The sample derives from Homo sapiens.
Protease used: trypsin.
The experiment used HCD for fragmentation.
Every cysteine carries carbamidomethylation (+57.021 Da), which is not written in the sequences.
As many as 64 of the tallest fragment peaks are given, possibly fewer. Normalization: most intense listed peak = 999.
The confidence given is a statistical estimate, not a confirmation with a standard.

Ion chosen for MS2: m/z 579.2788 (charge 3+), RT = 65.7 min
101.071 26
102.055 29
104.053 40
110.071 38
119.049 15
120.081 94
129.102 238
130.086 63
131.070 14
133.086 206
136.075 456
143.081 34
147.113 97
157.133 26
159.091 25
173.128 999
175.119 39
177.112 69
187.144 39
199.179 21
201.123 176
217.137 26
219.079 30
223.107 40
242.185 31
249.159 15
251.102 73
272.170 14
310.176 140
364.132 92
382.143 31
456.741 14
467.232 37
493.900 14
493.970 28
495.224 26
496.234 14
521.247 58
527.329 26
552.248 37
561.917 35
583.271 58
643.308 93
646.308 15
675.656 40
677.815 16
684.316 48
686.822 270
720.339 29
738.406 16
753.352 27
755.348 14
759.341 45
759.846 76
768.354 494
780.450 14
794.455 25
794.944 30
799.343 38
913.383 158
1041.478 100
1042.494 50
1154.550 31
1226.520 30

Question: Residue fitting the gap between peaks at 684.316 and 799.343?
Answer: For a gap of 115.027, the match is aspartate (D), with residue mass 115.027.

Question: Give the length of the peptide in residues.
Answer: Peptide length = 15 residues.

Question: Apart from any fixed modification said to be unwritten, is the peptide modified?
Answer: No reportable modification.

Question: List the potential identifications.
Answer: {"SLYSMIKNDTSGEYK": "99%"}

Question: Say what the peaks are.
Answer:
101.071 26 unassigned
102.055 29 Imm-E
104.053 40 Imm-M
110.071 38 unassigned
119.049 15 unassigned
120.081 94 unassigned
129.102 238 y1-H2O
130.086 63 y1-NH3
131.070 14 unassigned
133.086 206 unassigned
136.075 456 Imm-Y
143.081 34 unassigned
147.113 97 y1
157.133 26 unassigned
159.091 25 unassigned
173.128 999 a2
175.119 39 unassigned
177.112 69 unassigned
187.144 39 unassigned
199.179 21 unassigned
201.123 176 b2
217.137 26 unassigned
219.079 30 internal SM
223.107 40 internal YS-CO
242.185 31 internal IK
249.159 15 unassigned
251.102 73 internal YS
272.170 14 unassigned
310.176 140 y2
364.132 92 internal YSM-H2O
382.143 31 internal YSM
456.741 14 unassigned
467.232 37 unassigned
493.900 14 unassigned
493.970 28 unassigned
495.224 26 internal LYSM
496.234 14 y4
521.247 58 y9^2+
527.329 26 unassigned
552.248 37 unassigned
561.917 35 unassigned
583.271 58 y5
643.308 93 y11^2+
646.308 15 unassigned
675.656 40 unassigned
677.815 16 y12-H2O^2+
684.316 48 y6
686.822 270 y12^2+
720.339 29 unassigned
738.406 16 unassigned
753.352 27 unassigned
755.348 14 unassigned
759.341 45 y13-H2O^2+
759.846 76 y13-NH3^2+
768.354 494 y13^2+
780.450 14 unassigned
794.455 25 unassigned
794.944 30 unassigned
799.343 38 y7
913.383 158 y8
1041.478 100 y9
1042.494 50 unassigned
1154.550 31 y10
1226.520 30 unassigned

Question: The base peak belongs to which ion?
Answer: m/z 173.128 is identified as a2, representing the first 2 residues (SL), charge 1+, minus CO.

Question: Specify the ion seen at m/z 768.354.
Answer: That's y13^2+ at m/z 768.354, in other words the last 13 residues (YSMIKNDTSGEYK), charge 2+.

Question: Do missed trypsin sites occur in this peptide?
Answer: No cut occurred after K7, so the count is 1.